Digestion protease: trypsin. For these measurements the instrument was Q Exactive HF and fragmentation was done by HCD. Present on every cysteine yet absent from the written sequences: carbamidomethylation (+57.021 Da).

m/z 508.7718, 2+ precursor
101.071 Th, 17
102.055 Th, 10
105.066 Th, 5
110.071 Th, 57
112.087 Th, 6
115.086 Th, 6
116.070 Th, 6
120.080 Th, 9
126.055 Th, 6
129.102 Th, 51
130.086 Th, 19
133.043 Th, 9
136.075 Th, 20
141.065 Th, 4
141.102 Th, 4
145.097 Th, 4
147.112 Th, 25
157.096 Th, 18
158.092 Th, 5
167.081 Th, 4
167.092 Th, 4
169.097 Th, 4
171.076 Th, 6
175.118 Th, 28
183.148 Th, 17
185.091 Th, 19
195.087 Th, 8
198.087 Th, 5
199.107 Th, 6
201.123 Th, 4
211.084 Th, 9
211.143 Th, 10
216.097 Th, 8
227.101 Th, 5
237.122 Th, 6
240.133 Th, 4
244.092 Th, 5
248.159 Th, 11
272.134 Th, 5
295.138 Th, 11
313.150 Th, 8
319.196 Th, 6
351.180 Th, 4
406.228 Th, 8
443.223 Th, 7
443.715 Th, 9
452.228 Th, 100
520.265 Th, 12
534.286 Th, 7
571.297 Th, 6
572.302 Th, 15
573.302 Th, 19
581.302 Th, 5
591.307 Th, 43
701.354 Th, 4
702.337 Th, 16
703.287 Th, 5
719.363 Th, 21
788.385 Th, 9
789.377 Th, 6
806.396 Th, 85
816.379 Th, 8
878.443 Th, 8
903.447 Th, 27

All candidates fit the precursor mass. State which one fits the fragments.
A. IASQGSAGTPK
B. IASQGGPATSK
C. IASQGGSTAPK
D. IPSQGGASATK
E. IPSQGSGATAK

Pick D, IPSQGGASATK. The matched b and y ions number 3 for A, 4 for B, 4 for C, 11 for D and 9 for E.

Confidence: 99%
Annotated peaks: 101.071 -> immonium Q, 129.102 -> y1-H2O, 130.086 -> y1-NH3, 147.112 -> y1, 157.096 -> int PS-CO, 167.081 -> int PS-H2O, 183.148 -> a2, 185.091 -> int PS, 198.087 -> int SQ-H2O, 211.143 -> b2, 216.097 -> int SQ, 248.159 -> y2, 295.138 -> int PSQ-H2O, 313.150 -> int PSQ, 319.196 -> y3, 351.180 -> y8-H2O 2+, 406.228 -> y4, 443.223 -> y10-H2O 2+, 443.715 -> y10-NH3 2+, 452.228 -> y10 2+, 534.286 -> y6, 573.302 -> y7-H2O, 591.307 -> y7, 701.354 -> y8-H2O, 702.337 -> y8-NH3, 719.363 -> y8, 788.385 -> y9-H2O, 789.377 -> y9-NH3, 806.396 -> y9, 903.447 -> y10